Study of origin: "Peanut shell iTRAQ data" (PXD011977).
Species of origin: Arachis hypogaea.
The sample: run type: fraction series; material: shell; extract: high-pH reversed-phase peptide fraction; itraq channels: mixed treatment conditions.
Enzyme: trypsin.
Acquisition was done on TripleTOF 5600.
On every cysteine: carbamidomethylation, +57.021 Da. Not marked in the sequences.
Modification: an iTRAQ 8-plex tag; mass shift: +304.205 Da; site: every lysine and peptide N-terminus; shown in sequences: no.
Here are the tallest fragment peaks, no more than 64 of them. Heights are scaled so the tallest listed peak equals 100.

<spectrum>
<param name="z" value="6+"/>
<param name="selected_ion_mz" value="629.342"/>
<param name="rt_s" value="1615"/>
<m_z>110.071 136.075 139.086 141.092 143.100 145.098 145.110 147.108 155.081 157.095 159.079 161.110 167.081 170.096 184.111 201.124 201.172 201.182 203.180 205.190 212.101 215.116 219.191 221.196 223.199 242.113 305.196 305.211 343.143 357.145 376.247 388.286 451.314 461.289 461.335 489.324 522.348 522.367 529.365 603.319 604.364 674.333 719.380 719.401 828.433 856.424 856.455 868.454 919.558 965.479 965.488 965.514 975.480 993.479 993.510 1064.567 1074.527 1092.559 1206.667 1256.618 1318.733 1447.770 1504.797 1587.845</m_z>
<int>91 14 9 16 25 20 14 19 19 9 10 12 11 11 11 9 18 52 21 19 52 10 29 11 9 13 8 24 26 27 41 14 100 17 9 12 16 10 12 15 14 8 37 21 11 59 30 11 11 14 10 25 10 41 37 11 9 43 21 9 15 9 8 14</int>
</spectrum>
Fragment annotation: 451.314 [y1], 522.348 [y2], 305.196 [y3 2+], 868.454 [y6], 965.514 [y7], 376.247 [b1], 489.324 [b2], 604.364 [b3], 719.380 [b4], 856.455 [b5], 993.510 [b6], 1092.559 [b7], 603.319 [b8 2+], 1318.733 [b9], 1447.770 [b10], 1504.797 [b11], 975.480 [b6-H2O], 1587.845 [b12-H2O], 461.335 [a2], 1064.567 [a7], 242.113 [int. PGS], 343.143 [int. PNM], 110.071 [imm. H], 305.211 [whole tag]
Candidates, best first:
  ALN(deam)DHHVLLEGTLLKPNMVTPGSDSAK | 98%
PTMs: deamidation on N3 | Chemical formula: C145[13C]21H276N43[15N]3O50S | Bond coverage: 16 of 26 | Neutral mass: 3770.008 Da